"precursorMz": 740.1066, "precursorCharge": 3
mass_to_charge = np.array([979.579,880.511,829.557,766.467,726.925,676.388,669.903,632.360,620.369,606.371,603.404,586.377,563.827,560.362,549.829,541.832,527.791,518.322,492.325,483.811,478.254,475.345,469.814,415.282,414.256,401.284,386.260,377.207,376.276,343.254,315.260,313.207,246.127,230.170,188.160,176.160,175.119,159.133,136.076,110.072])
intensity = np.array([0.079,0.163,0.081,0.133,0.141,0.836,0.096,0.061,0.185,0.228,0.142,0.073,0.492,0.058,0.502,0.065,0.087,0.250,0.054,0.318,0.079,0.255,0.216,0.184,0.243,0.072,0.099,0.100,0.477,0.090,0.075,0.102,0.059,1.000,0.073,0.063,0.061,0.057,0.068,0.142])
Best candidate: [TMT6plex]-LK[TMT6plex]EHC[Carbamidomethyl]IVNYQVK[TMT6plex] (prob. 99%)
Molecular formula: C92[13C]12H171N22[15N]3O25S
Matched intensity: 55%
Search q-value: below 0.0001
Source protein: Carboxymethylenebutenolidase homolog (Cmbl, Q8R1G2)
Order taken from the database: K2-E3
Annotated peaks:
110.072,Imm-H
136.076,Imm-Y
230.170,cleaved tag
315.260,a1
343.254,b1
376.276,y1
415.282,b3++
475.345,y2
483.811,b4++
563.827,b5++
586.377,y3-NH3
603.404,y3
620.369,b6++
669.903,b7++
726.925,b8++
766.467,y4
829.557,b3
880.511,y5
979.579,y6

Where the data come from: This sample is of Mus musculus origin. Conditions of this sample: material: skeletal muscle. Proteolysis: trypsin. Analysis was carried out on Q Exactive HF.